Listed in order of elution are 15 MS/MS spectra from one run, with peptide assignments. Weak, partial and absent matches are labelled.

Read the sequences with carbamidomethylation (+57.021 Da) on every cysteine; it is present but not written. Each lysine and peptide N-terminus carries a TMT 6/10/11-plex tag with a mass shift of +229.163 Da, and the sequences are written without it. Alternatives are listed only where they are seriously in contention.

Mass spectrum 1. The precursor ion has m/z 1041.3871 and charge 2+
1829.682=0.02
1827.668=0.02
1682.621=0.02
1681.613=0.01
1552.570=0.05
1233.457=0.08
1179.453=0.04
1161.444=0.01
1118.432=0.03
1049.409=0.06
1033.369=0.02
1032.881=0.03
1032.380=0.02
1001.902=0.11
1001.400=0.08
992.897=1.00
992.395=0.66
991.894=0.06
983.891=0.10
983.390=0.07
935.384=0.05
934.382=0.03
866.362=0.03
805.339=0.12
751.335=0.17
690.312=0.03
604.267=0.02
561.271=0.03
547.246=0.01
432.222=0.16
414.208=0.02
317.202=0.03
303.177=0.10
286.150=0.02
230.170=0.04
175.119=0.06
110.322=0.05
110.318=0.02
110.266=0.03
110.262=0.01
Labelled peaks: 175.119 is y_1, 230.170 is cleaved tag, 286.150 is y_2-NH3, 303.177 is y_2, 317.202 is b_1, 414.208 is y_3-H2O, 547.246 is y_4, 561.271 is b_3, 604.267 is y_5, 690.312 is b_4, 751.335 is y_6, 805.339 is b_5, 866.362 is y_7, 934.382 is b_6, 935.384 is y_8-H3PO4, 992.395 is parent-H3PO4 2+, 992.897 is parent-H3PO4 2+ iso1, 1032.380 is parent-H2O 2+, 1032.881 is parent-H2O 2+ iso1, 1033.369 is y_8, 1049.409 is b_7, 1118.432 is b_8-H3PO4, 1179.453 is y_10-H3PO4, 1233.457 is b_9-H3PO4, 1552.570 is b_12-H3PO4, 1681.613 is b_13-H3PO4, 1682.621 is b_13-H3PO4 iso1
Likeliest peptide: SDEEDEDS(ph)DFGDEQR (prob. 0.99)

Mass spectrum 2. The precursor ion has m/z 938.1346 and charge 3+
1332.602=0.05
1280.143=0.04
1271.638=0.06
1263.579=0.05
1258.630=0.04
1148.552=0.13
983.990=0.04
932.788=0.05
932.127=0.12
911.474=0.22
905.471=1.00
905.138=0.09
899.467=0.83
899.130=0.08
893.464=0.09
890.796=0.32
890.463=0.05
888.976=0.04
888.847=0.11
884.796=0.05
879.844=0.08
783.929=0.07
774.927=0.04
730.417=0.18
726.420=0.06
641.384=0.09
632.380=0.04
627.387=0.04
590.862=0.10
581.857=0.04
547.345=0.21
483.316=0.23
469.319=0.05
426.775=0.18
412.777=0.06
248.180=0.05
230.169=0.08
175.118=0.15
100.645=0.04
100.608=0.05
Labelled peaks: 175.118 is y_1, 230.169 is cleaved tag, 426.775 is b_3 2+, 483.316 is b_4 2+, 547.345 is b_5 2+, 581.857 is b_6-H2O 2+, 590.862 is b_6 2+, 632.380 is b_7-H2O 2+, 641.384 is b_7 2+, 726.420 is b_9-H3PO4 2+, 730.417 is y_6, 783.929 is b_10-H3PO4 2+, 905.471 is parent-H3PO4 3+, 932.127 is parent-H2O 3+, 1148.552 is y_10, 1263.579 is y_11, 1332.602 is y_12-H3PO4
Likeliest peptide: QKHIQSTTS(ph)DSESDSQQIVR (prob. 0.75); or QKHIQS(ph)TTSDSESDSQQIVR (prob. 0.10); or QKHIQST(ph)TSDSESDSQQIVR (prob. 0.05)

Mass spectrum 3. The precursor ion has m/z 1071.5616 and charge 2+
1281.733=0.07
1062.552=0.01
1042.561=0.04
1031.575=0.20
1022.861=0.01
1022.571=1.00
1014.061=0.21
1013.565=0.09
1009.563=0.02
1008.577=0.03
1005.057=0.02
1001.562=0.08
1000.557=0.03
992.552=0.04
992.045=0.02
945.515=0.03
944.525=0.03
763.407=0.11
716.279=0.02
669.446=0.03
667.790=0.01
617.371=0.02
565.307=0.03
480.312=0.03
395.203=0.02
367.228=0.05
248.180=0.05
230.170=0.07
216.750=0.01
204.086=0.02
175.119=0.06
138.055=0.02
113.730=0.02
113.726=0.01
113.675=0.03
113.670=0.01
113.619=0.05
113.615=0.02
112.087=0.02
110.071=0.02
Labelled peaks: 110.071 is immonium H, 112.087 is immonium R-NH3, 175.119 is y_1, 230.170 is cleaved tag, 367.228 is b_1, 395.203 is y_3, 480.312 is b_2, 565.307 is y_5, 617.371 is b_3, 763.407 is y_7, 945.515 is y_9-H3PO4, 1022.571 is parent-H3PO4 2+, 1042.561 is y_10-H3PO4, 1062.552 is parent-H2O 2+, 1281.733 is b_9-H3PO4
Likeliest peptide: HLHTQRPLS(ph)PTGLGYR (prob. 0.99)

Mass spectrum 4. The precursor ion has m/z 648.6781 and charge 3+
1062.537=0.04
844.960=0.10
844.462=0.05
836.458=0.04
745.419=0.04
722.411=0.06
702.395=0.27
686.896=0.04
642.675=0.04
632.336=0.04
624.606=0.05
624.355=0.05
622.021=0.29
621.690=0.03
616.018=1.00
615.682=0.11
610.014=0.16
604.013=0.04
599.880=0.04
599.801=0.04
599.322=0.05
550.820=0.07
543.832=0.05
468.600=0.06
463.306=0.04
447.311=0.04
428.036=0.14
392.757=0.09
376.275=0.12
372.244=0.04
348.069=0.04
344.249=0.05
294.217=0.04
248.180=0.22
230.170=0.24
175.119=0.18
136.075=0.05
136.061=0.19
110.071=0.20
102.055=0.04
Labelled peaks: 102.055 is immonium E, 175.119 is y_1, 230.170 is cleaved tag, 294.217 is b_1 2+, 392.757 is b_3-H3PO4 2+, 616.018 is parent-H3PO4 3+, 632.336 is y_6, 642.675 is parent-H2O 3+, 686.896 is b_9-H3PO4 2+, 722.411 is b_10-H3PO4 2+, 745.419 is y_7, 1062.537 is y_10
Likeliest peptide: KQS(ph)STEISAAVER (prob. 0.98)

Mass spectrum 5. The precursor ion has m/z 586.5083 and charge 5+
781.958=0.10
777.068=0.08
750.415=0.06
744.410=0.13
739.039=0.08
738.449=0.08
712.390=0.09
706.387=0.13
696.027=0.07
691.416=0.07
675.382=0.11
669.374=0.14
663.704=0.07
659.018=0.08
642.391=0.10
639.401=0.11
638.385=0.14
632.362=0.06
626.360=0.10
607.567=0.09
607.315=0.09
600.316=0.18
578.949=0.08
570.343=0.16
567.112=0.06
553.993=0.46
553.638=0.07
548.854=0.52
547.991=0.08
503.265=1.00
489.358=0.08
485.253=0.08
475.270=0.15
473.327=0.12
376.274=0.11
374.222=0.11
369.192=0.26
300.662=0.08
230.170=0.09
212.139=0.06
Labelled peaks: 230.170 is cleaved tag, 374.222 is b_2, 475.270 is a_3, 485.253 is b_3-H2O, 503.265 is b_3, 548.854 is y_8 2+, 600.316 is b_4, 642.391 is y_6, 659.018 is y_15 3+, 750.415 is y_11-NH3 2+, 777.068 is y_18 3+
Likeliest peptide: SGEPPQEGHTYPRS(ph)PKPGLLSR (prob. 0.80)

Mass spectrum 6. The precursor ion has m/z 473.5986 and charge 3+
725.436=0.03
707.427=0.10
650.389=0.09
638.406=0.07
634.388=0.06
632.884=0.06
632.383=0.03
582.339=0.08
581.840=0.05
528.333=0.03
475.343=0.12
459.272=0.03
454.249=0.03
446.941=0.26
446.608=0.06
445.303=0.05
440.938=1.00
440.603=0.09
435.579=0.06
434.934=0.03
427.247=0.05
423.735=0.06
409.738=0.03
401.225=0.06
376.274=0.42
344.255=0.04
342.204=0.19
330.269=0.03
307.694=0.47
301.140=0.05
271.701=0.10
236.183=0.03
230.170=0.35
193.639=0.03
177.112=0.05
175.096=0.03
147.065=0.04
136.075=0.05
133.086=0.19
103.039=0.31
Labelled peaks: 136.075 is immonium Y, 193.639 is b_1 2+, 230.170 is cleaved tag, 307.694 is b_3 2+, 342.204 is b_4-H3PO4 2+, 376.274 is y_1, 423.735 is b_5-H3PO4 2+, 440.938 is parent-H3PO4 3+, 475.343 is y_2, 638.406 is y_3, 707.427 is y_4-H3PO4
Likeliest peptide: RIDS(ph)YVK (prob. 0.99)

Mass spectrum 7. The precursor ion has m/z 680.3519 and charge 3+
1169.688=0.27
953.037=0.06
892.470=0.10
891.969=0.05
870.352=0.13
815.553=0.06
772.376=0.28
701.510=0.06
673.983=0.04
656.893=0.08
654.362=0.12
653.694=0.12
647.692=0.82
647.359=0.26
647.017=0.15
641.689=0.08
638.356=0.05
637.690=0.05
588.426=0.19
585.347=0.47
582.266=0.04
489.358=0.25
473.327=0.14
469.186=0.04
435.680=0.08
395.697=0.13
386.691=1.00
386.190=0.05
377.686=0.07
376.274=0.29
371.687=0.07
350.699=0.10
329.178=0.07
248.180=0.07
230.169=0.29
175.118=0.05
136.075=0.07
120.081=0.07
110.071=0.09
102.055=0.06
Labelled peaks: 230.169 is cleaved tag, 329.178 is b_4-H3PO4 2+, 376.274 is y_1, 386.691 is b_5-H3PO4 2+, 435.680 is b_5 2+, 469.186 is internal PPCN, 489.358 is y_2, 582.266 is internal PPCNL, 585.347 is y_8 2+, 588.426 is y_3, 647.692 is parent-H3PO4 3+, 701.510 is y_4, 772.376 is b_5-H3PO4, 815.553 is y_5, 870.352 is b_5, 1169.688 is y_8
Likeliest peptide: SS(ph)RDDPPCNLVLK (prob. 0.50); or S(ph)SRDDPPCNLVLK (prob. 0.50)

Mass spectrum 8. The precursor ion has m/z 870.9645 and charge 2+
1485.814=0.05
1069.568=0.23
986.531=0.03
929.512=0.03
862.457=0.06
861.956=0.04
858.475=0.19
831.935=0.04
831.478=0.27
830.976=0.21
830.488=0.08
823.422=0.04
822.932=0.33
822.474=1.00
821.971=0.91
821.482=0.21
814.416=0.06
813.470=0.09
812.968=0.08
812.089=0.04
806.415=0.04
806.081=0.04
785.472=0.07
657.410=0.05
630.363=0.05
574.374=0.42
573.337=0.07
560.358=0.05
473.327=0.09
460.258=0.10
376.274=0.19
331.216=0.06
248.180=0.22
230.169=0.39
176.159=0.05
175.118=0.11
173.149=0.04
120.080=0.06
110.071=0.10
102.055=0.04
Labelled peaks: 102.055 is immonium E, 230.169 is cleaved tag, 331.216 is b_1, 376.274 is y_1, 460.258 is b_2, 573.337 is b_3, 574.374 is y_3, 630.363 is b_4, 657.410 is y_4-H3PO4, 785.472 is y_6-H3PO4, 821.971 is parent-H3PO4 2+, 822.474 is parent-H3PO4 2+ iso1, 858.475 is b_6, 861.956 is parent-H2O 2+, 862.457 is parent-H2O 2+ iso1, 929.512 is b_7, 986.531 is b_8, 1069.568 is b_9-H3PO4
Likeliest peptide: TELGLDAGT(ph)PTK (prob. 0.99)

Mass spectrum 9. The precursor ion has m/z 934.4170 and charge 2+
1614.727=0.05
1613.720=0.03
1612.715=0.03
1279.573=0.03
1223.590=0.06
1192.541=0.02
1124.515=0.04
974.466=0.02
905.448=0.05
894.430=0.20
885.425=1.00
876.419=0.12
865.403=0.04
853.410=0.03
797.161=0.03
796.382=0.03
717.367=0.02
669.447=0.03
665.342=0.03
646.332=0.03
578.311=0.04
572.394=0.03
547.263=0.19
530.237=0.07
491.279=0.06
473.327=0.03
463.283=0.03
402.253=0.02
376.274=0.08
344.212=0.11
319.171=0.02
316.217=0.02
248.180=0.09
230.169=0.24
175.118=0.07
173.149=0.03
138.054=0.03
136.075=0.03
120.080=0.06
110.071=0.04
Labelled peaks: 120.080 is immonium F, 175.118 is y_1, 230.169 is cleaved tag, 316.217 is a_1, 319.171 is y_3, 344.212 is b_1, 463.283 is a_2, 491.279 is b_2, 530.237 is y_5-NH3, 547.263 is y_5, 578.311 is b_3, 646.332 is y_6, 665.342 is b_4, 717.367 is y_7, 796.382 is b_5, 865.403 is b_6-H3PO4, 885.425 is parent-H3PO4 2+, 905.448 is y_9, 974.466 is y_10-H3PO4, 1124.515 is b_9-H3PO4, 1192.541 is y_12-H3PO4, 1223.590 is b_10-H3PO4, 1279.573 is y_13-H3PO4
Likeliest peptide: NFSSMS(ph)TSAVPMGSR (prob. 0.98)

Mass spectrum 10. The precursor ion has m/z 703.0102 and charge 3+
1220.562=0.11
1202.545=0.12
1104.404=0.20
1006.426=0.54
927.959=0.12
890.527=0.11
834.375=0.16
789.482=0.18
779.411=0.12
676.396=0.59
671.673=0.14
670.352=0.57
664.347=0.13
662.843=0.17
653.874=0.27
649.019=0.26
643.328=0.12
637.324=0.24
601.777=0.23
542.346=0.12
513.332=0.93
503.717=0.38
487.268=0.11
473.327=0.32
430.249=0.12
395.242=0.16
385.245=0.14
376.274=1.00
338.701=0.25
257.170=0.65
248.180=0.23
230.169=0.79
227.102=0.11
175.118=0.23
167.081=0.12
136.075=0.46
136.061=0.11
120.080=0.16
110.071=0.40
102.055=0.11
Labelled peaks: 102.055 is immonium E, 110.071 is immonium H, 136.075 is immonium Y, 230.169 is cleaved tag, 257.170 is y_2 2+, 338.701 is y_3 2+, 376.274 is y_1, 395.242 is y_4 2+, 430.249 is b_2, 487.268 is b_3, 513.332 is y_2, 670.352 is parent-H3PO4 3+, 676.396 is y_3, 789.482 is y_4, 834.375 is b_6-H3PO4, 890.527 is y_5, 1006.426 is b_8-H3PO4, 1104.404 is b_8, 1220.562 is b_10-H3PO4
Likeliest peptide: AEGYS(ph)DGDLTLYHK (prob. 0.99)

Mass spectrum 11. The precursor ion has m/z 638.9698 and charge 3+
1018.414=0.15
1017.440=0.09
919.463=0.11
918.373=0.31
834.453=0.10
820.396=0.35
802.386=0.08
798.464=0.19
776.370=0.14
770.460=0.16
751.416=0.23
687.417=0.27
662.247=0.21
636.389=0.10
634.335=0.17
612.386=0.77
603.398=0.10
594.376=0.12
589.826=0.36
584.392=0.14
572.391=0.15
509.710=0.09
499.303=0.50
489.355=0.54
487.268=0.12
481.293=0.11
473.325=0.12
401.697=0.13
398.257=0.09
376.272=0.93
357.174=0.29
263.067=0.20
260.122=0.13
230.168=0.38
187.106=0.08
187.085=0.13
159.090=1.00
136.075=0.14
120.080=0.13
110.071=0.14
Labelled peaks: 120.080 is immonium F, 230.168 is cleaved tag, 376.272 is y_1, 487.268 is b_3-H3PO4, 489.355 is y_2, 572.391 is y_3-CH4SO, 634.335 is b_4-H3PO4, 636.389 is y_3, 687.417 is y_4-CH4SO, 751.416 is y_4, 820.396 is b_6-H3PO4, 834.453 is y_5-CH4SO, 918.373 is b_6, 919.463 is b_7-H3PO4, 1017.440 is b_7
Likeliest peptide: STS(ph)FADVM(ox)DM(ox)LK (prob. 0.50); or S(ph)TSFADVM(ox)DM(ox)LK (prob. 0.25); or ST(ph)SFADVM(ox)DM(ox)LK (prob. 0.20)

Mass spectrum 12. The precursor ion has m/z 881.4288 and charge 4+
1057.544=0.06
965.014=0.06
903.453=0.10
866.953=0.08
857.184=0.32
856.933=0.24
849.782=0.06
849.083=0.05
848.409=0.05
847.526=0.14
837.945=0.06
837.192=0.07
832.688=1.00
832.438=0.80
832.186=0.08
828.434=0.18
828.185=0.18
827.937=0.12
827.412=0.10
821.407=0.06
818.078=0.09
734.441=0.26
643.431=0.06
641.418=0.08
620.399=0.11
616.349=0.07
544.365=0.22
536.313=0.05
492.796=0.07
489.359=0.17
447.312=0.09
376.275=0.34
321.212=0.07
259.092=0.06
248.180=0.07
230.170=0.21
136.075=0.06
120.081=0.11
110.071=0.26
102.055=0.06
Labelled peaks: 102.055 is immonium E, 110.071 is immonium H, 230.170 is cleaved tag, 376.275 is y_1, 489.359 is y_2, 492.796 is y_6 2+, 536.313 is y_7 2+, 616.349 is b_4, 620.399 is y_3, 734.441 is y_4, 847.526 is y_5, 856.933 is parent-H3PO4 4+, 857.184 is parent-H3PO4 4+ iso1, 866.953 is b_12 2+, 965.014 is b_14-H3PO4 2+
Likeliest peptide: ISEGKEEVGESELT(ph)ES(ph)ESHLNMLK (prob. 0.45); or ISEGKEEVGES(ph)ELTES(ph)ESHLNMLK (prob. 0.15); or ISEGKEEVGESELT(ph)ESES(ph)HLNMLK (prob. 0.10); or ISEGKEEVGESELTES(ph)ES(ph)HLNMLK (prob. 0.05)

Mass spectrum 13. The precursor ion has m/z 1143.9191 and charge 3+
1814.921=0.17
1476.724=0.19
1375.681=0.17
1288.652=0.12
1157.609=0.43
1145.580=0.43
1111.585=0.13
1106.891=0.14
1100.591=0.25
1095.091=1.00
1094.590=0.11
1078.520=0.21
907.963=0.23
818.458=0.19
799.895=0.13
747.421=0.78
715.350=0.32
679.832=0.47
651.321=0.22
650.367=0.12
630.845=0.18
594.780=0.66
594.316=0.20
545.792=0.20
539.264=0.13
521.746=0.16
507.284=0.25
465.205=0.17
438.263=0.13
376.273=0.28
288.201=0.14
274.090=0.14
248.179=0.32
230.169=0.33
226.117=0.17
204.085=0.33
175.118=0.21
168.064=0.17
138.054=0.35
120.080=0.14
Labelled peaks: 175.118 is y_1, 226.117 is internal PQ, 230.169 is cleaved tag, 288.201 is y_2, 438.263 is b_2, 465.205 is b_7-H2O 2+, 507.284 is b_3-H2O, 521.746 is b_8-H2O 2+, 545.792 is b_9-H3PO4 2+, 594.316 is b_4-H3PO4, 594.780 is b_9 2+, 630.845 is b_11-H3PO4 2+, 650.367 is y_5, 651.321 is b_10 2+, 679.832 is b_11 2+, 715.350 is b_12 2+, 747.421 is y_6, 818.458 is y_7, 907.963 is y_18 2+, 1100.591 is y_10, 1157.609 is y_11, 1288.652 is y_12, 1375.681 is y_13, 1476.724 is y_14, 1814.921 is y_18
Likeliest peptide: AHSS(ph)PASLQLGAVSPGALTSMGPANAPPQHLR (prob. 0.55); or AHS(ph)SPASLQLGAVSPGALTSMGPANAPPQHLR (prob. 0.35); or AHSSPAS(ph)LQLGAVSPGALTSMGPANAPPQHLR (prob. 0.05)

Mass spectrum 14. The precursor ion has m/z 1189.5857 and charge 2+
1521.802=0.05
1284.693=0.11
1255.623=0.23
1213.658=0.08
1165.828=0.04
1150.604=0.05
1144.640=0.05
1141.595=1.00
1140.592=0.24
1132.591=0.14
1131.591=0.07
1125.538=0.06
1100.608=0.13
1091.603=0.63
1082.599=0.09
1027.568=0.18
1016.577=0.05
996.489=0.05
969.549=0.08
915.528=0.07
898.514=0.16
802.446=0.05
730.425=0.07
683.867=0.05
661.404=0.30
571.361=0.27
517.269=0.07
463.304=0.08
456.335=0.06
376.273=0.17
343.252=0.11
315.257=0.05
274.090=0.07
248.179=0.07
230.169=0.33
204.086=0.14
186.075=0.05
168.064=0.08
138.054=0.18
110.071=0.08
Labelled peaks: 230.169 is cleaved tag, 315.257 is a_1, 343.252 is b_1, 376.273 is y_1, 456.335 is b_2, 463.304 is y_2, 571.361 is b_3, 661.404 is y_4, 730.425 is y_5-H3PO4, 802.446 is b_6, 898.514 is y_7-H3PO4, 915.528 is b_7, 969.549 is y_8-H3PO4, 996.489 is y_7, 1016.577 is b_8, 1140.592 is parent-H3PO4 2+, 1144.640 is b_9, 1213.658 is b_10-H3PO4, 1284.693 is b_11-H3PO4
Likeliest peptide: ILDSGSLTQS(ph)APAS(ph)PTSK (prob. 0.99)

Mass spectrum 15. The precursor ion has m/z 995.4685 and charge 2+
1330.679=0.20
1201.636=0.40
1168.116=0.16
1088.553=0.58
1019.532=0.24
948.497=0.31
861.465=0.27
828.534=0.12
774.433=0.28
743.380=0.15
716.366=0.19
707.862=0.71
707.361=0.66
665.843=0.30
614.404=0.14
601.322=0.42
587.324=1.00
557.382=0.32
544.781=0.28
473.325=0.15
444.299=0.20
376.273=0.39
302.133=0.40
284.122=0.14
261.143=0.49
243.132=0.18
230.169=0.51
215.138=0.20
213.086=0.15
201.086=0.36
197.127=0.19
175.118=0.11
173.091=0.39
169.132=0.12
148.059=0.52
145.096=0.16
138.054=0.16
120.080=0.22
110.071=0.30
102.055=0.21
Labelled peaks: 102.055 is immonium E, 148.059 is y_1, 230.169 is cleaved tag, 243.132 is y_2-H2O, 261.143 is y_2, 284.122 is internal ETA-H2O, 302.133 is internal ETA, 444.299 is b_2, 557.382 is b_3, 614.404 is b_4, 774.433 is b_5, 861.465 is b_6, 948.497 is b_7, 1019.532 is b_8, 1088.553 is b_9-H3PO4, 1201.636 is b_10-H3PO4, 1330.679 is b_11-H3PO4
Likeliest peptide: TLLGCSSAS(ph)IETAELE (prob. 0.99)

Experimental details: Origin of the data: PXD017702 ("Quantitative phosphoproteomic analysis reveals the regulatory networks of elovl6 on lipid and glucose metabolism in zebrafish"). The biological material was derived from Danio rerio. Sample details: material: liver; extract: IMAC phosphopeptide enrichment; tmt mix: wild type and elovl6 knockout livers. Enzyme used for proteolysis: trypsin. Instrument: Q Exactive Plus (fragmentation by HCD).